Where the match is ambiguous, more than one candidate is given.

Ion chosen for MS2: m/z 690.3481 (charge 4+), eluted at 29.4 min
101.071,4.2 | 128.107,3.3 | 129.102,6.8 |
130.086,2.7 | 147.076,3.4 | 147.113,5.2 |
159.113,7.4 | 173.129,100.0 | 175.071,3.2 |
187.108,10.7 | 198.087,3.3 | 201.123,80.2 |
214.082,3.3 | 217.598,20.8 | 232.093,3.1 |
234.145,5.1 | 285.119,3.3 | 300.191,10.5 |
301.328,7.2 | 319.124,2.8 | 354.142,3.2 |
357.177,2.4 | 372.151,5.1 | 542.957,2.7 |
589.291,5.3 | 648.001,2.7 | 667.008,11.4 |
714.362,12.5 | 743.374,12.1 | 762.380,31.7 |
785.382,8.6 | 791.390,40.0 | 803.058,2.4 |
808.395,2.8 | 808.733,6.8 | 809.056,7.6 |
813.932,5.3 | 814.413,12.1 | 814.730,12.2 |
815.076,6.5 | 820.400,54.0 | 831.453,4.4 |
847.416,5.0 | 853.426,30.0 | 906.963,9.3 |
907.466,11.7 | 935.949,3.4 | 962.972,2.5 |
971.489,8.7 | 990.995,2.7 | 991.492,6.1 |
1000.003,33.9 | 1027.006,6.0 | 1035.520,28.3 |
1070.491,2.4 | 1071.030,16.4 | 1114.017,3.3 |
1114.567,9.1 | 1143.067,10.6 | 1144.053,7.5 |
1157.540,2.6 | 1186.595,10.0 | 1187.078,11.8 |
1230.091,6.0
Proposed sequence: TVVSSGSAAGEGEVRPSTPQRQASNASK [90%]
Modified residues: none; Error: -0.3 ppm; Intensity explained: 79%; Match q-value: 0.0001; Protein: XK-related protein 4 (Xkr4, Q5GH67); Position in protein: 191-218; Measured neutral mass: 2757.363 Da; Stretches of unproven order: T1-V2, G12-E13, V14-A26
Peak assignments: 101.071 imm Q, 129.102 y1-H2O, 130.086 y1-NH3, 147.076 int SS-CO, 147.113 y1, 159.113 int VS-CO, 173.129 a2, 175.071 int SS, 187.108 int VS, 201.123 b2, 214.082 int SSG-H2O, 232.093 int SSG, 234.145 y2, 300.191 b3, 319.124 int SSGS, 542.957 y15^3, 648.001 y18^3, 667.008 y19^3, 714.362 y21^3, 743.374 y22^3, 762.380 y23^3, 791.390 y24^3, 813.932 y15^2, 820.400 y25^3, 853.426 y26^3, 906.963 y17^2, 907.466 y17^2+i, 962.972 y18-NH3^2, 971.489 y18^2, 990.995 y19-H2O^2, 991.492 y19-NH3^2, 1000.003 y19^2, 1027.006 y20-NH3^2, 1035.520 y20^2, 1071.030 y21^2, 1114.567 y22^2, 1143.067 y23^2, 1230.091 y25^2

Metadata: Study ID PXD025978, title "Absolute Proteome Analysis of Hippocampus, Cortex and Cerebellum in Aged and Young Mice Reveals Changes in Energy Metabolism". Species: Mus musculus. Experimental condition: strain: C57BL/10J; extract: SDS lysate, MED FASP LysC and trypsin digest. Digested with trypsin. The measurements used Q Exactive HF as the mass spectrometer and HCD for fragmentation.